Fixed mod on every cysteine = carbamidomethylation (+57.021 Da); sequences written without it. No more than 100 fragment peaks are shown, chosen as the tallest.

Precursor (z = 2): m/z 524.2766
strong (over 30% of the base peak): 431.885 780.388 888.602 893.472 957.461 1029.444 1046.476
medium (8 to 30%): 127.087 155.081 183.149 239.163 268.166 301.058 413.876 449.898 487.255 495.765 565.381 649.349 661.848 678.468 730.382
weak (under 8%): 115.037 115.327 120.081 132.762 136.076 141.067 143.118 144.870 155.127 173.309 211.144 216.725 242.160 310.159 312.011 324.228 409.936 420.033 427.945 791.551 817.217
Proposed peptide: GPLMMYISK[Label:13C(6)15N(2)]
Estimated confidence: 99%
PTMs: a heavy SILAC label on K9
Theoretical neutral mass: 1046.5384 Da
Backbone bonds with an ion: 6 of 8
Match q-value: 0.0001
Order not shown by the fragments: M5-I7
Peak labels:
| m/z | ion |
|---|---|
| 155.127 | y1 |
| 242.160 | y2 |
| 649.349 | y5 |
| 780.388 | y6 |
| 893.472 | y7 |
| 495.765 | y8(2+) |
| 155.081 | b2 |
| 268.166 | b3 |
| 487.255 | y8-17(2+) |
| 127.087 | a2 |
| 136.076 | imm Y |

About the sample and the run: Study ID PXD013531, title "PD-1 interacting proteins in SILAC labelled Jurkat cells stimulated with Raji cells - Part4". The sample was prepared from Homo sapiens. Experimental condition: strain: Jurkat T cells with heavy-labelled Raji B cells; material: PD-1-OST affinity-purified complexes from cell lysate; extract: Strep-Tactin affinity purification. Proteolysis: trypsin. MS instrument: Orbitrap Fusion Lumos. The peak lists were processed by MaxQuant, which moves fragments of known charge to their 1+ m/z.